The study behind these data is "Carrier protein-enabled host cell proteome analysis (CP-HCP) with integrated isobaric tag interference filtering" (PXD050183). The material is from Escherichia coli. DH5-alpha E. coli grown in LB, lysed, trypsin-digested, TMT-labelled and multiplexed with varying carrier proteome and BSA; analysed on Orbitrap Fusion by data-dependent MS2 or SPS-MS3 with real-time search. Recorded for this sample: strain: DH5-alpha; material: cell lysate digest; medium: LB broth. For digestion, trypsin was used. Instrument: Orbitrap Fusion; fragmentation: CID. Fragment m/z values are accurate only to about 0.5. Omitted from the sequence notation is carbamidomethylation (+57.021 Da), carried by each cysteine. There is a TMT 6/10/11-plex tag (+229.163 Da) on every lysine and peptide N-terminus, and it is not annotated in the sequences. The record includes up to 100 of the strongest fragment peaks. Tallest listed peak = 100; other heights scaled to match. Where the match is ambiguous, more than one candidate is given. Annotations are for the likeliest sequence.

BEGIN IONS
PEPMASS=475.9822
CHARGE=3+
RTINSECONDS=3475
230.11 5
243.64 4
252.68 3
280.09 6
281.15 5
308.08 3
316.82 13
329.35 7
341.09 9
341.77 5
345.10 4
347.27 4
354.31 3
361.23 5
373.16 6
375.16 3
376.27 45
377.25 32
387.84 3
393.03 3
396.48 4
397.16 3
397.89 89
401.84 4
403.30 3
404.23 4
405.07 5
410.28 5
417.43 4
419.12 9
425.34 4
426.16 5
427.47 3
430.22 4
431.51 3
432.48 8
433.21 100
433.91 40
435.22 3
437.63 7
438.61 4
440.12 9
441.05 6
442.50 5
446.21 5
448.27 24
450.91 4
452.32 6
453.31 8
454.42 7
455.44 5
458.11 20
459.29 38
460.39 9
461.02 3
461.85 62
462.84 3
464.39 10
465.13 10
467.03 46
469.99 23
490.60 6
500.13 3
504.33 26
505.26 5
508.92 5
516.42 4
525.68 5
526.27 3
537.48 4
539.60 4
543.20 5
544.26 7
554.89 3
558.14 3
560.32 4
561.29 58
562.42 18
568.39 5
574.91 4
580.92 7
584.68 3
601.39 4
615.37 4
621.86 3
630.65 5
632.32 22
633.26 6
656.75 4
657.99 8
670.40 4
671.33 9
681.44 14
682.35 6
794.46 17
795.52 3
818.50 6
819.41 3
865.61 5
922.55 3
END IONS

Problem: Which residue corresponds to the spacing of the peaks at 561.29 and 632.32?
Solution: The step is 71.03; alanine (A) has residue mass 71.04 and matches it.

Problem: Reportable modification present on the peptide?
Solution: No reportable modification.

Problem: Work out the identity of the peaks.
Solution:
mz,ion
376.27,y1 +K
504.33,y2 +Q
561.29,y3 +G
632.32,y4 +A
316.82,y4^2
440.12,b2 +LP
568.39,b3 +Q
681.44,b4 +L
341.09,b4^2
794.46,b5 +L
397.89,b5^2
865.61,b6 +A
433.21,b6^2
922.55,b7 +G
461.85,b7^2
469.99,prec-H2O^3
505.26,y2 isotope
562.42,y3 isotope
633.26,y4 isotope
682.35,b4 isotope
795.52,b5 isotope

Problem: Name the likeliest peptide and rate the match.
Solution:
#1 LPQLLAGQK | 99%